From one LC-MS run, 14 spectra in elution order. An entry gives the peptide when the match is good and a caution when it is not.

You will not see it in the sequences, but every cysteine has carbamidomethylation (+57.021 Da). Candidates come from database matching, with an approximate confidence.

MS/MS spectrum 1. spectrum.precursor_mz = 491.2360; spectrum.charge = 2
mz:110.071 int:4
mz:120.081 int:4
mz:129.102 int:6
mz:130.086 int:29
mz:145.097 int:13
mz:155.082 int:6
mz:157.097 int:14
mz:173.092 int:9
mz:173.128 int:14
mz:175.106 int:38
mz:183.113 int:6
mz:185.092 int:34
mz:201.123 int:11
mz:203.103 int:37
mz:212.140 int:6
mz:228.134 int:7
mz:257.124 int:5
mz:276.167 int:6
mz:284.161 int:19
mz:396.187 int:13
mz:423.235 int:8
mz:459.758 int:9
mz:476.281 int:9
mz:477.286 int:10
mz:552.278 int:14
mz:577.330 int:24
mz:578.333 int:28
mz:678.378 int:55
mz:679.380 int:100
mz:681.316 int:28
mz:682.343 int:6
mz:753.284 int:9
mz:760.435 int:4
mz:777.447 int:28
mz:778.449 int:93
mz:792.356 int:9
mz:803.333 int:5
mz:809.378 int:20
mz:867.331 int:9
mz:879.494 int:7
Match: ATQEEFTR, probability 0.99
Matched intensity: 17%; Bond coverage: 5 of 7; Precursor neutral mass: 980.457 Da
Fragment matches:
276.167	y2 +TR
423.235	y3 +F
552.278	y4 +E
681.316	y5 +E
809.378	y6 +Q
173.092	b2 +AT
792.356	y6-NH3
396.187	y6-H2O^2
155.082	b2-H2O
145.097	a2
120.081	imm. F
Further peaks fit a co-eluting peptide: TTVTTTTVR, charge 2, m/z 490.27; its peaks: b2 203.103, y4 476.281, y5 577.330, y6 678.378, y7 777.447

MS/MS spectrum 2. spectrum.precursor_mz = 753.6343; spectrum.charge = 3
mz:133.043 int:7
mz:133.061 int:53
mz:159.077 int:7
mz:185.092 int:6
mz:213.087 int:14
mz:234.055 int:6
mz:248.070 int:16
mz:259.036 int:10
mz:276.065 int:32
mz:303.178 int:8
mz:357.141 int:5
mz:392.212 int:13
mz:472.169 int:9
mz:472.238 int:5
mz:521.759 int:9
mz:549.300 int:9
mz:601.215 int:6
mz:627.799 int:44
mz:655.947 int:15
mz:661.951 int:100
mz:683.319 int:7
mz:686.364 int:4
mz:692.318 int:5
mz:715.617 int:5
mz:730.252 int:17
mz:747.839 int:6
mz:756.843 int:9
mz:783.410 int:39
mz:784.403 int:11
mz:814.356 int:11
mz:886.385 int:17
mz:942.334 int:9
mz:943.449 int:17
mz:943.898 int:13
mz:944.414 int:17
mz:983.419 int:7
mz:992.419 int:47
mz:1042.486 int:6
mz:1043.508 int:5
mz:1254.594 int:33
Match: DCPDGSDEEPDVCPHSTVSR, probability 0.99
Matched intensity: 74%; Bond coverage: 12 of 19; Protein: EGF-like domain-containing protein (SMAX5B_014046, A0A2U9BGW7); Precursor neutral mass: 2257.881 Da
Fragment matches:
549.300	y5
686.364	y6 +H
783.410	y7 +P
392.212	y7^2
943.449	y8 +C
521.759	y9^2 +V
1254.594	y11 +PD
627.799	y11^2
692.318	y12^2 +E
756.843	y13^2 +E
814.356	y14^2 +D
886.385	y16^2 +GS
943.898	y17^2 +D
992.419	y18^2 +P
661.951	y18^3
276.065	b2 +DC
683.319	y12-H2O^2
747.839	y13-H2O^2
983.419	y18-H2O^2
248.070	a2
185.092	int PD-CO
213.087	int PD
357.141	int PDGS
472.169	int PDGSD
601.215	int PDGSDE
133.043	imm. C(cam)

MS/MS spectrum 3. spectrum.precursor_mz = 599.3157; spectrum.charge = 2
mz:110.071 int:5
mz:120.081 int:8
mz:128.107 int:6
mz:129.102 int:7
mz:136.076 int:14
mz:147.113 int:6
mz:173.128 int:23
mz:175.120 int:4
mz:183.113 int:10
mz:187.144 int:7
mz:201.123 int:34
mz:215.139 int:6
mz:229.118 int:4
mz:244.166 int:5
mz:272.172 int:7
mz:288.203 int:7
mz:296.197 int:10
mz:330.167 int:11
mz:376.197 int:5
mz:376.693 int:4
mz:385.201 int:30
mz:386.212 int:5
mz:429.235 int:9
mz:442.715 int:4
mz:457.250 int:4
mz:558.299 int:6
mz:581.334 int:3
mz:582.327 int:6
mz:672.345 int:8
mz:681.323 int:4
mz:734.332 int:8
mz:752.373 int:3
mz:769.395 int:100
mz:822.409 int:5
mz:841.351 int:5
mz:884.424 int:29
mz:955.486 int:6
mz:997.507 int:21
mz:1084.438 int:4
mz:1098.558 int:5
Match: VTLDPNTANPR, probability 0.99
Matched intensity: 78%; Bond coverage: 10 of 10; Precursor neutral mass: 1196.617 Da
Fragment matches:
175.120	y1 +R
272.172	y2 +P
386.212	y3 +N
457.250	y4 +A
558.299	y5 +T
672.345	y6 +N
769.395	y7 +P
385.201	y7^2
884.424	y8 +D
442.715	y8^2
997.507	y9 +L
1098.558	y10 +T
201.123	b2 +VT
429.235	b4 +LD
752.373	y7-NH3
376.197	y7-H2O^2
183.113	b2-H2O
296.197	b3-H2O
173.128	a2
187.144	int TL-CO
215.139	int TL
229.118	int LD
330.167	int TLD

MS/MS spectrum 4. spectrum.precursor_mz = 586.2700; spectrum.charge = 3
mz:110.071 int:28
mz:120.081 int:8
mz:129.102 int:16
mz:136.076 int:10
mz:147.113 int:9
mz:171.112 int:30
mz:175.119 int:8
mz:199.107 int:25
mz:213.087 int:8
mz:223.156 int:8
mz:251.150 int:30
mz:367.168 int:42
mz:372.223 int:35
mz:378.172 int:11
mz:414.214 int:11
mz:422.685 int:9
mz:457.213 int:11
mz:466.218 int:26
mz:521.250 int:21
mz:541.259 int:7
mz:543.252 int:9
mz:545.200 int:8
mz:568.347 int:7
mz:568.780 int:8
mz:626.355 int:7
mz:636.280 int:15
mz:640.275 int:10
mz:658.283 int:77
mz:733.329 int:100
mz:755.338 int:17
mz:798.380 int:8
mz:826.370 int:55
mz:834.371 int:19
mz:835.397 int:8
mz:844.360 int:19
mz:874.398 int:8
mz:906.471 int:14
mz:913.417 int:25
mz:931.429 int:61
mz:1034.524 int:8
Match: LHYEDPAPTPDQMSR, probability 0.99
Matched intensity: 81%; Bond coverage: 11 of 14; Precursor neutral mass: 1755.788 Da
Fragment matches:
175.119	y1 +R
521.250	y4 +QMS
636.280	y5 +D
733.329	y6 +P
367.168	y6^2
834.371	y7 +T
931.429	y8 +P
466.218	y8^2
251.150	b2 +LH
414.214	b3 +Y
543.252	b4 +E
658.283	b5 +D
755.338	b6 +P
378.172	b6^2
826.370	b7 +A
913.417	y8-H2O
457.213	y8-H2O^2
541.259	y10-H2O^2
640.275	b5-H2O
223.156	a2
798.380	a7
171.112	int PT-CO
199.107	int PT
213.087	int DP
545.200	int HYED
110.071	imm. H
136.076	imm. Y

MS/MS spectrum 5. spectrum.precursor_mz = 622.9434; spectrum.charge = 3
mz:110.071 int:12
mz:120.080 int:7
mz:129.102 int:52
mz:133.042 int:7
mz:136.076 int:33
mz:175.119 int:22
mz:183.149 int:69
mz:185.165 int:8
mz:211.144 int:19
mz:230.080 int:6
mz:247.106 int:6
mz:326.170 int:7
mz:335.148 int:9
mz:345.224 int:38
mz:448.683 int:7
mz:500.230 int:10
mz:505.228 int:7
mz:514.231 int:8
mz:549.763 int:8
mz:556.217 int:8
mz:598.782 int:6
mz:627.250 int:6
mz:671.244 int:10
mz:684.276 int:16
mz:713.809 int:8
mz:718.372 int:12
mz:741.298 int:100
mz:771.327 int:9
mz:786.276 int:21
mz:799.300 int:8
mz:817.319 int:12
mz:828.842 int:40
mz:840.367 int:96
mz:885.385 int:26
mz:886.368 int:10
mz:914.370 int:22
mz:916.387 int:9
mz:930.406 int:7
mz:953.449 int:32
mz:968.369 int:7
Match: LPDDDDFDMEEEIRK, probability 0.90
Matched intensity: 29%; Bond coverage: 5 of 14; Precursor neutral mass: 1865.808 Da
Fragment matches:
598.782	y9^2
713.809	y11^2 +DD
771.327	y12^2 +D
828.842	y13^2 +D
211.144	b2 +LP
326.170	b3 +D
556.217	b5 +DD
671.244	b6 +D
129.102	y1-H2O
183.149	a2
120.080	imm. F

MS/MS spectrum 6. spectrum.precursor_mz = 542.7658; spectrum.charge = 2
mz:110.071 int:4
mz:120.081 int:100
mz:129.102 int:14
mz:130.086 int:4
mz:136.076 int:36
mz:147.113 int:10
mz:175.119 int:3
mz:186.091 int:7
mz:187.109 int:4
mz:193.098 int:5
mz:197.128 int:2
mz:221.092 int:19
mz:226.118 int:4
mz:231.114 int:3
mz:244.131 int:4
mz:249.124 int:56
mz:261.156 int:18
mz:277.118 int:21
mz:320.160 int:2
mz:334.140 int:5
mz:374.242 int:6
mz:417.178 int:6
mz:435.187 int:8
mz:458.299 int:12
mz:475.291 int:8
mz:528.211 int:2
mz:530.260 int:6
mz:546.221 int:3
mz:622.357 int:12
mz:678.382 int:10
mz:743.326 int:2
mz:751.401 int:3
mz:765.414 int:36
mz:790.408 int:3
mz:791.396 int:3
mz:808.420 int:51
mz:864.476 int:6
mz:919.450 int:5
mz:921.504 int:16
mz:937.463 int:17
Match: FEGEFTINK, probability 0.90
Matched intensity: 65%; Bond coverage: 8 of 8; Precursor neutral mass: 1083.517 Da
Fragment matches:
147.113	y1 +K
261.156	y2 +N
374.242	y3 +I
475.291	y4 +T
622.357	y5 +F
751.401	y6 +E
808.420	y7 +G
937.463	y8 +E
277.118	b2 +FE
334.140	b3 +G
129.102	y1-H2O
130.086	y1-NH3
244.131	y2-NH3
790.408	y7-H2O
791.396	y7-NH3
919.450	y8-H2O
249.124	a2
435.187	int GEFT
120.081	imm. F
Further peaks fit a co-eluting peptide: YGVSGYPTLK, charge 2, m/z 542.79; its peaks: b2 221.092, b3 320.160, y4 458.299, y6 678.382, y7 765.414, y9 921.504

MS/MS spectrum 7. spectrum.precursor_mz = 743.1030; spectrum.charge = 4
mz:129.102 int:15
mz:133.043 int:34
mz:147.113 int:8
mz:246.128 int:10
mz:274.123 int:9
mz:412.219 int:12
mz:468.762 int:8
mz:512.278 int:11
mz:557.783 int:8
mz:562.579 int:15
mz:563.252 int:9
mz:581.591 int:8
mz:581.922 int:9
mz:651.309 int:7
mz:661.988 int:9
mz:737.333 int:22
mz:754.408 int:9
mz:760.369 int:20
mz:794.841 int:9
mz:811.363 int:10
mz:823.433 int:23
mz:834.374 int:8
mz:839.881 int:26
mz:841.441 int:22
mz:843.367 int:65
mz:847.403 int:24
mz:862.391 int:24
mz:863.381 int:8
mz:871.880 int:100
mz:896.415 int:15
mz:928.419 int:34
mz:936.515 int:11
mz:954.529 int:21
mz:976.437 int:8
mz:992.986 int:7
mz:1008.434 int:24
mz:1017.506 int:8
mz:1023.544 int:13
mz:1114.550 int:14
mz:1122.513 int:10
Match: ETGKPVAASLCIGPDGDM[+15.9949]HGISPGECAVK, probability 0.90
Matched intensity: 84%; Bond coverage: 13 of 28; Precursor neutral mass: 2968.383 Da
Fragment matches:
147.113	y1 +K
760.369	y7
847.403	y8 +S
1017.506	y10 +GI
651.309	y12^2 +M[+15.9949]H
737.333	y14^2 +GD
794.841	y15^2 +D
843.367	y16^2 +P
562.579	y16^3
871.880	y17^2 +G
581.591	y17^3
928.419	y18^2 +I
1008.434	y19^2 +C
754.408	b8
841.441	b9 +S
954.529	b10 +L
1114.550	b11 +C
557.783	b11^2
129.102	y1-H2O
834.374	y16-H2O^2
839.881	y17-CH4SO^2
976.437	y19-CH4SO^2
823.433	b9-H2O
412.219	b9-H2O^2
936.515	b10-H2O
468.762	b10-H2O^2
246.128	int LC-CO
274.123	int LC
133.043	imm. C(cam)
581.922	y17^3 13C

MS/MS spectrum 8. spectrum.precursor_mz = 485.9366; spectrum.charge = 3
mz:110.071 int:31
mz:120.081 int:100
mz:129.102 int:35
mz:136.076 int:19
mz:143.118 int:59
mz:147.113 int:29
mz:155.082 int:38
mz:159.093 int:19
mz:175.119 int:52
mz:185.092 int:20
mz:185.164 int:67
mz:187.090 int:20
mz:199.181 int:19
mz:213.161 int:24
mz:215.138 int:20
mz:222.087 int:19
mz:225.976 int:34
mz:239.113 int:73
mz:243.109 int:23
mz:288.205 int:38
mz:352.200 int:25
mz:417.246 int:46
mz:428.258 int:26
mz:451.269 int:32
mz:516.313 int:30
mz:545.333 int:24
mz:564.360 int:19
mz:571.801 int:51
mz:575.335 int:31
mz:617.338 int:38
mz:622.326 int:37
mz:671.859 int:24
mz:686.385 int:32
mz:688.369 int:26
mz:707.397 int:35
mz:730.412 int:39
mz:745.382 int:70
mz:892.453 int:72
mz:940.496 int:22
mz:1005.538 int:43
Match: LVTHLFGGDVEIR, probability 0.99
Matched intensity: 60%; Bond coverage: 11 of 12; Precursor neutral mass: 1454.788 Da
Fragment matches:
175.119	y1 +R
288.205	y2 +I
417.246	y3 +E
516.313	y4 +V
688.369	y6 +GD
745.382	y7 +G
892.453	y8 +F
1005.538	y9 +L
571.801	y10^2 +H
622.326	y11^2 +T
671.859	y12^2 +V
213.161	b2 +LV
451.269	b4 +TH
564.360	b5 +L
940.496	b9
185.164	a2
239.113	int TH
352.200	int THL
110.071	imm. H
120.081	imm. F

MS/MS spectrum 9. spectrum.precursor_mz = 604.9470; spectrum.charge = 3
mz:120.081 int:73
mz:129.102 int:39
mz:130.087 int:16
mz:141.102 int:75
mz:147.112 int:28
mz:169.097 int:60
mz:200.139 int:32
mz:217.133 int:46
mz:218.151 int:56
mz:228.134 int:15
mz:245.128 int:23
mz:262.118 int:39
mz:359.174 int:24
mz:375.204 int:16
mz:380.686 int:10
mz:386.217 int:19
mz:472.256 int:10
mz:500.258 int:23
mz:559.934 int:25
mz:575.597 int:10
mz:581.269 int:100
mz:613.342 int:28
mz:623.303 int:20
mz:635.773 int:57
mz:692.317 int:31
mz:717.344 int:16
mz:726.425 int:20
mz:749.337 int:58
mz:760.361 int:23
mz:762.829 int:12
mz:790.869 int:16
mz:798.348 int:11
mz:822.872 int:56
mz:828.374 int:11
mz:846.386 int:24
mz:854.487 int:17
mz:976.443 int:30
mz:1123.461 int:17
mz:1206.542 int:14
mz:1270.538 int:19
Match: APFNIFM[+15.9949]SEHFEEAK, probability 0.99
Matched intensity: 83%; Bond coverage: 11 of 14; Precursor neutral mass: 1811.819 Da
Fragment matches:
147.112	y1 +K
218.151	y2 +A
623.303	y5 +FEE
760.361	y6 +H
380.686	y6^2
976.443	y8 +SE
1123.461	y9 +M[+15.9949]
1270.538	y10 +F
635.773	y10^2
692.317	y11^2 +I
749.337	y12^2 +N
822.872	y13^2 +F
581.269	y14^3 +P
169.097	b2 +AP
798.348	b13^2
129.102	y1-H2O
130.087	y1-NH3
200.139	y2-H2O
1206.542	y10-CH4SO
790.869	y13-CH4SO^2
141.102	a2
217.133	int PF-CO
228.134	int NI
245.128	int PF
262.118	int FN
359.174	int PFN
375.204	int FNI
472.256	int PFNI
120.081	imm. F
Further peaks fit a co-eluting peptide: VKDSDDSVIQLLNPNR, charge 3, m/z 604.99; its peaks: y3 386.217, y4 500.258, y5 613.342, y6 726.425, b8 846.386, y7 854.487

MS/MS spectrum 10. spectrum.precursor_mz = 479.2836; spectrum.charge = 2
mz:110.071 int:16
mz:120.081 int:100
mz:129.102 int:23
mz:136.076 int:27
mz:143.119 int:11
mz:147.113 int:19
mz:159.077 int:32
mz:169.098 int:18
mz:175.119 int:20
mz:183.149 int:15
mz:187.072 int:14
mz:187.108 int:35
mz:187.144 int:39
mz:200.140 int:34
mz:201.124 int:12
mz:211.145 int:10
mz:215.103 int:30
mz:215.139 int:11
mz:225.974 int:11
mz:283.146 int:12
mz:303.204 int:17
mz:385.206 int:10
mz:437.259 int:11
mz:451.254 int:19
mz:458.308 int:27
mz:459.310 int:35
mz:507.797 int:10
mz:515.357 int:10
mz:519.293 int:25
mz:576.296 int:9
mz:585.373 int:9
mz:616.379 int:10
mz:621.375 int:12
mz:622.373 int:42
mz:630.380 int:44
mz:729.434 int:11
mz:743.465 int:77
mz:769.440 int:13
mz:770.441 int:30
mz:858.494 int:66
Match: VDLDVLGVK, probability 0.99
Matched intensity: 34%; Bond coverage: 6 of 8; Precursor neutral mass: 956.553 Da
Fragment matches:
147.113	y1 +K
303.204	y3 +GV
515.357	y5 +VL
630.380	y6 +D
743.465	y7 +L
858.494	y8 +D
215.103	b2 +VD
129.102	y1-H2O
187.108	a2
385.206	int DVLG

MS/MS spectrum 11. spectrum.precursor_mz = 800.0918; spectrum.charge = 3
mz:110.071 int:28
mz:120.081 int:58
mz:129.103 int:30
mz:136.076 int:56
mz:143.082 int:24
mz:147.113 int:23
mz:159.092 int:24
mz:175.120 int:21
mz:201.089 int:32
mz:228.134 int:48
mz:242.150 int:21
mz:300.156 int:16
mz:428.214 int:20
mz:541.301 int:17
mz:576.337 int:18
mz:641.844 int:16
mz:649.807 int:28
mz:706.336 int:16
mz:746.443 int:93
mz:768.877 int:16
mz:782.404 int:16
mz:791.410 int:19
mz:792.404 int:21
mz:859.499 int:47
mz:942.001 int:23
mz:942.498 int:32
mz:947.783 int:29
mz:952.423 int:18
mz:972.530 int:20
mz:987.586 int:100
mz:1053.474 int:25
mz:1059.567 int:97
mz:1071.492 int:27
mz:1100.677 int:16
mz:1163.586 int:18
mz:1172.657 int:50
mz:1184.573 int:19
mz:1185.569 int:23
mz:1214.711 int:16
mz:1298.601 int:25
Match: EVHPGTFDSTLNIGALGLTGTGLK, probability 0.90
Matched intensity: 51%; Bond coverage: 7 of 23; Precursor neutral mass: 2397.254 Da
Fragment matches:
147.113	y1 +K
576.337	y6
746.443	y8 +GL
987.586	y11 +GAL
1100.677	y12 +I
1214.711	y13 +N
1071.492	b10
1184.573	b11 +L
1298.601	b12 +N
649.807	b12^2
706.336	b13^2 +I
129.103	y1-H2O
952.423	b9-H2O
1053.474	b10-H2O
228.134	int LN
242.150	int IGA
110.071	imm. H
120.081	imm. F
1185.569	b11 13C

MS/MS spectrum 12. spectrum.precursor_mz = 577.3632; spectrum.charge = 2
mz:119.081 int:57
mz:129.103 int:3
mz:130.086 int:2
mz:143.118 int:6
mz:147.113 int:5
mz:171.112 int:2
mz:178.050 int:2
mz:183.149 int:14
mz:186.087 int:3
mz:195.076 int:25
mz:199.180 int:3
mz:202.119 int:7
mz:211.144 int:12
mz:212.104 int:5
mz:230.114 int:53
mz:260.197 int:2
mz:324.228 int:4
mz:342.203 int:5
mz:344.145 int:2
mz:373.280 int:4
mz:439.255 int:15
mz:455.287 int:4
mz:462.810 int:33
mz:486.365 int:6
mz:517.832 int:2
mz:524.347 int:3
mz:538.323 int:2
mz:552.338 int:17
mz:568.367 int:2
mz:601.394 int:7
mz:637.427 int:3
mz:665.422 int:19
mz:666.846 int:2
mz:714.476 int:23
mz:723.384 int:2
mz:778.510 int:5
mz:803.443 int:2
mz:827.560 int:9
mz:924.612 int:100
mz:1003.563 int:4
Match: TQPIIDILLK, probability 0.50 or TQPILDILLK, probability 0.50
Precursor neutral mass: 1152.712 Da
Fragment matches for the leading candidate:
147.113	y1 +K
260.197	y2 +L
373.280	y3 +L
486.365	y4 +I
601.394	y5 +D
714.476	y6 +I
827.560	y7 +I
924.612	y8 +P
462.810	y8^2
230.114	b2 +TQ
129.103	y1-H2O
130.086	y1-NH3
517.832	y9-H2O^2
212.104	b2-H2O
202.119	a2
183.149	int PI-CO
211.144	int PI
324.228	int PII
342.203	int IID
439.255	int PIID
455.287	int IIDI
552.338	int PIIDI
665.422	int PIIDIL

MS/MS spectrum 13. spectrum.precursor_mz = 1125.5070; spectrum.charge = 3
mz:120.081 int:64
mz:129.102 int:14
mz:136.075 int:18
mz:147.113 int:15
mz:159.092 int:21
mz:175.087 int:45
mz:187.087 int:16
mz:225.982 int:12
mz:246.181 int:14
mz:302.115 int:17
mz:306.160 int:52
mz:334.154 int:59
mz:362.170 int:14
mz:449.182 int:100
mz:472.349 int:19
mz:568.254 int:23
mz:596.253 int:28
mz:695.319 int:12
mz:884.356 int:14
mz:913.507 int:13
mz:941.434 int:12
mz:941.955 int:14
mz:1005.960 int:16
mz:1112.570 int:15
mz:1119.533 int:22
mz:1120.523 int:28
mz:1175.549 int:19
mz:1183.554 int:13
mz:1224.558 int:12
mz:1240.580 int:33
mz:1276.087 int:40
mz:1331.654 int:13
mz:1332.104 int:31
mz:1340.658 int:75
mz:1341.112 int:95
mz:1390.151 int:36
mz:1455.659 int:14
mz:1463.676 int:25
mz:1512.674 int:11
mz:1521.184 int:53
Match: FWDFVEANQNIEGEHDDTDQAYYDLIVK, probability 0.99
Matched intensity: 68%; Bond coverage: 14 of 27; Protein: UDP-glucose ceramide glucosyltransferase-like 1 (uggt1, A0A8D3CES2); Precursor neutral mass: 3373.499 Da
Fragment matches:
147.113	y1 +K
246.181	y2 +V
472.349	y4 +LI
913.507	y7 +YYD
941.434	y16^2
1005.960	y17^2 +E
1119.533	y19^2 +NI
1183.554	y20^2 +Q
1240.580	y21^2 +N
1276.087	y22^2 +A
1390.151	y24^2 +VE
1463.676	y25^2 +F
1521.184	y26^2 +D
334.154	b2 +FW
449.182	b3 +D
596.253	b4 +F
695.319	b5 +V
129.102	y1-H2O
1332.104	y23-NH3^2
1512.674	y26-NH3^2
306.160	a2
568.254	a4
302.115	int WD
362.170	int DFV
120.081	imm. F
136.075	imm. Y
159.092	imm. W

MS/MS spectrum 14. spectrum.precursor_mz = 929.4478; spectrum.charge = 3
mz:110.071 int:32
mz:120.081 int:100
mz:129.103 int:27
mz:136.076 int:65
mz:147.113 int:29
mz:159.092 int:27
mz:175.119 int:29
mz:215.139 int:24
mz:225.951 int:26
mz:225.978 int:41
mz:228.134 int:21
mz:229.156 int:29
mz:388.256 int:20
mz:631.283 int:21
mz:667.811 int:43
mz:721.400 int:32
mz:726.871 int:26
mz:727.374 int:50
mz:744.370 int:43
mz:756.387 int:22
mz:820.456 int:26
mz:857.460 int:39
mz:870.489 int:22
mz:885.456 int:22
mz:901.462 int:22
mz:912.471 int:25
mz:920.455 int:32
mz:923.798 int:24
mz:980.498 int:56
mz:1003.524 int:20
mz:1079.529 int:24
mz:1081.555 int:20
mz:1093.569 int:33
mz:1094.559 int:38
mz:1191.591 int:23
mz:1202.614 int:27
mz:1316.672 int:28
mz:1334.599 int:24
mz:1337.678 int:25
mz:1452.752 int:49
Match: KGDCVALLM[+15.9949]SNEPDFLCVWFGLAK, probability 0.90
Matched intensity: 48%; Bond coverage: 10 of 23; Precursor neutral mass: 2785.322 Da
Fragment matches:
147.113	y1 +K
388.256	y4 +GLA
721.400	y6 +WF
820.456	y7 +V
980.498	y8 +C
1093.569	y9 +L
1452.752	y12 +PDF
726.871	y12^2
631.283	b6
744.370	b7 +L
857.460	b8 +L
1334.599	b12
667.811	b12^2
129.103	y1-H2O
1337.678	y11-H2O
120.081	imm. F
159.092	imm. W

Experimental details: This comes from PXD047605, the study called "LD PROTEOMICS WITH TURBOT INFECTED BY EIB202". Taxon: Scophthalmus maximus. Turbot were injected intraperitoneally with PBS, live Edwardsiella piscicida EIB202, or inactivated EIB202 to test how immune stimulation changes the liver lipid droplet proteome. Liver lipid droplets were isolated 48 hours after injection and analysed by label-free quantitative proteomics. Proteins were subjected to digestion with trypsin. Acquisition: HCD on Q Exactive HF.